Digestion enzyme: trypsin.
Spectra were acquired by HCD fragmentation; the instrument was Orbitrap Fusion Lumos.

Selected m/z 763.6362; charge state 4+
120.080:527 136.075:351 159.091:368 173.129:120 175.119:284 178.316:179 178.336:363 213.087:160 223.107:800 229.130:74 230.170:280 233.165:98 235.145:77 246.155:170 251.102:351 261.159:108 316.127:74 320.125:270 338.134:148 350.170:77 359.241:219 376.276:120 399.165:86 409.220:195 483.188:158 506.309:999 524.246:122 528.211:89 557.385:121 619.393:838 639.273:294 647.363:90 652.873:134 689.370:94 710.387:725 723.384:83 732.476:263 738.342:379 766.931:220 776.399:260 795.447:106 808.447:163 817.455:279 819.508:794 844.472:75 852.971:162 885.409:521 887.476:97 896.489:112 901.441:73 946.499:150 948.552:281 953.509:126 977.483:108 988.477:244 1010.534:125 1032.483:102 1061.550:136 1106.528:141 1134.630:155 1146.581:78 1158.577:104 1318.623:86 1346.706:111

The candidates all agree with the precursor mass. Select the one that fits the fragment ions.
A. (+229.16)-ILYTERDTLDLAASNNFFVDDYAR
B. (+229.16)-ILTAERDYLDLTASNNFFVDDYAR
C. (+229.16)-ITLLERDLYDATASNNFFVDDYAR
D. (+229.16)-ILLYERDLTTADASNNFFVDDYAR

B fits best.

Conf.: 99%
Assigned peaks: [(120.080, "imm F"), (136.075, "imm Y"), (175.119, "y1"), (229.130, "y2-NH3"), (230.170, "tag ion"), (246.155, "y2"), (316.127, "int. SNN"), (409.220, "y3"), (524.246, "y4"), (557.385, "b3"), (639.273, "y5"), (652.873, "b9^2"), (710.387, "b10^2"), (738.342, "y6"), (766.931, "b11^2"), (808.447, "b12-H2O^2"), (817.455, "b12^2"), (852.971, "b13^2"), (885.409, "y7"), (887.476, "b14-H2O^2"), (896.489, "b14^2"), (953.509, "b15^2"), (1010.534, "b16^2"), (1032.483, "y8")]